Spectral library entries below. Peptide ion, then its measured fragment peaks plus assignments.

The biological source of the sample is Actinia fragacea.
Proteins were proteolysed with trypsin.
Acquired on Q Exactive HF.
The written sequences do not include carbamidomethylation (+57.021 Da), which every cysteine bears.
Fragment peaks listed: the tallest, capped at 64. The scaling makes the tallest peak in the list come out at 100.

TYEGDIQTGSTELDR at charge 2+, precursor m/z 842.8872
101.071 / 8% [Imm-Q]
110.071 / 8%
120.081 / 7%
120.202 / 7%
128.629 / 5%
129.102 / 12%
136.075 / 13% [Imm-Y]
140.046 / 8%
143.998 / 5%
159.832 / 5%
175.119 / 23% [y1]
185.164 / 6%
204.465 / 6%
210.783 / 29%
237.123 / 100% [a2]
242.149 / 14% [int IQ]
265.118 / 49% [b2]
272.033 / 6%
284.086 / 11% [int EGD-H2O]
293.111 / 9% [int YE]
302.097 / 16% [int EGD]
305.987 / 6%
320.124 / 7%
355.233 / 9%
369.174 / 7%
394.159 / 7% [b3]
403.229 / 7% [y3]
419.155 / 7%
432.275 / 7%
450.488 / 7%
465.160 / 6% [int YEGD]
479.055 / 6%
481.237 / 7%
548.196 / 16% [b5-H2O]
566.206 / 26% [b5]
630.373 / 12%
651.294 / 9%
661.283 / 9% [b6-H2O]
666.176 / 6%
720.346 / 12% [y6]
721.484 / 6%
777.370 / 48% [y7]
825.482 / 18%
878.419 / 88% [y8]
971.434 / 8%
988.463 / 8% [y9-H2O]
989.451 / 18% [y9-NH3]
1006.477 / 68% [y9]
1119.557 / 28% [y10]
1170.532 / 8%
1234.584 / 18% [y11]
1291.611 / 44% [y12]
1402.627 / 11% [y13-H2O]
1420.656 / 32% [y13]
1714.778 / 7%
Est. probability: 99%

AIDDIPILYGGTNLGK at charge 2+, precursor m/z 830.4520
102.819 / 6%
112.940 / 5%
120.080 / 12%
129.102 / 7% [y1-H2O]
131.168 / 6%
135.717 / 6%
136.075 / 8% [Imm-Y]
157.133 / 30% [a2]
173.080 / 9%
183.148 / 18% [int IP-CO]
185.128 / 27% [b2]
200.139 / 12% [int NL-CO]
210.725 / 23%
210.764 / 9%
211.143 / 12% [int IP]
223.107 / 15%
228.133 / 14% [int NL]
229.118 / 7% [int ID]
252.494 / 6%
300.153 / 13% [b3]
326.169 / 9% [int DIP]
343.095 / 10%
344.143 / 23% [int IDD]
349.116 / 5%
415.181 / 67% [b4]
417.131 / 21%
431.258 / 9% [y4]
437.091 / 8%
438.092 / 10%
500.270 / 13%
523.947 / 6%
532.305 / 7% [y5]
566.818 / 7% [y11^2]
579.469 / 6%
589.328 / 7% [y6]
646.346 / 19% [y7]
803.559 / 7%
809.410 / 20% [y8]
856.433 / 6%
922.491 / 18% [y9]
971.437 / 6%
991.218 / 6%
1035.577 / 9% [y10]
1086.465 / 17%
1099.542 / 6%
1132.632 / 100% [y11]
1186.466 / 6%
1199.560 / 7%
1216.705 / 13%
1296.601 / 26%
1646.633 / 6%
Est. probability: 99%

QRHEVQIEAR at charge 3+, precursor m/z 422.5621
101.071 / 23% [a1]
102.055 / 43% [Imm-E]
110.071 / 100% [Imm-H]
115.086 / 8%
116.017 / 10%
120.081 / 40%
129.102 / 77%
130.086 / 9%
133.043 / 16%
136.075 / 28%
147.112 / 26%
158.092 / 10% [y1-NH3]
159.112 / 25%
173.128 / 9%
175.119 / 50% [y1]
177.102 / 61%
204.134 / 11%
205.097 / 13%
209.103 / 11%
221.103 / 14%
244.165 / 9%
246.156 / 44% [y2]
249.097 / 10% [int HE-H2O]
259.139 / 9%
262.140 / 9%
267.108 / 10% [int HE]
267.132 / 16% [b4-H2O^2]
267.623 / 9% [b4-NH3^2]
268.140 / 9% [b2-NH3]
276.137 / 42% [b4^2]
285.166 / 13% [b2]
302.669 / 12%
311.674 / 15%
325.672 / 19% [b5^2]
357.188 / 11% [y3-H2O]
365.694 / 54%
375.198 / 32% [y3]
375.231 / 9%
378.197 / 8%
380.696 / 8% [b6-H2O^2]
389.700 / 8% [b6^2]
402.177 / 11%
410.881 / 9%
416.205 / 17%
416.892 / 9%
432.219 / 25%
462.266 / 44%
474.255 / 15%
488.281 / 47% [y4]
492.242 / 18%
534.239 / 15% [b4-NH3]
536.246 / 40%
551.266 / 42% [b4]
575.277 / 24%
598.328 / 10% [y5-H2O]
599.313 / 34% [y5-NH3]
616.339 / 41% [y5]
635.314 / 11%
639.273 / 32%
650.338 / 24% [b5]
665.285 / 21%
715.408 / 9% [y6]
730.381 / 14%
778.380 / 9%
Est. probability: 99%

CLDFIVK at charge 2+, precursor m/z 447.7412
110.071 / 13%
116.017 / 5%
116.071 / 15%
119.049 / 6%
120.081 / 48% [Imm-F]
129.102 / 36% [y1-H2O]
130.086 / 41% [y1-NH3]
133.043 / 22% [a1]
136.075 / 100%
147.044 / 6%
147.112 / 62% [y1]
149.023 / 23%
155.117 / 5%
157.133 / 4%
161.037 / 6%
167.055 / 10%
175.118 / 6%
183.149 / 13%
191.117 / 20%
197.128 / 7%
201.105 / 5%
207.112 / 15%
211.092 / 8%
211.144 / 27%
219.112 / 57%
229.100 / 18%
229.154 / 19% [y2-NH3]
230.081 / 42%
235.107 / 7%
242.185 / 5%
246.126 / 46% [a2]
246.180 / 24% [y2]
247.107 / 15%
260.196 / 25%
263.102 / 16%
263.138 / 11%
274.121 / 6% [b2]
294.078 / 5%
311.105 / 18%
324.227 / 18%
332.195 / 6%
359.026 / 7%
359.263 / 8% [y3]
360.027 / 13%
361.024 / 41%
376.186 / 25% [int LDF]
389.148 / 20% [b3]
409.316 / 5%
418.217 / 4%
424.189 / 10%
437.310 / 5%
470.332 / 29%
506.270 / 5%
506.332 / 10% [y4]
536.215 / 7% [b4]
570.324 / 5%
583.416 / 23%
621.359 / 25% [y5]
649.350 / 5%
658.428 / 6%
659.434 / 8%
666.452 / 9%
730.452 / 13%
734.444 / 11% [y6]
Est. probability: 99%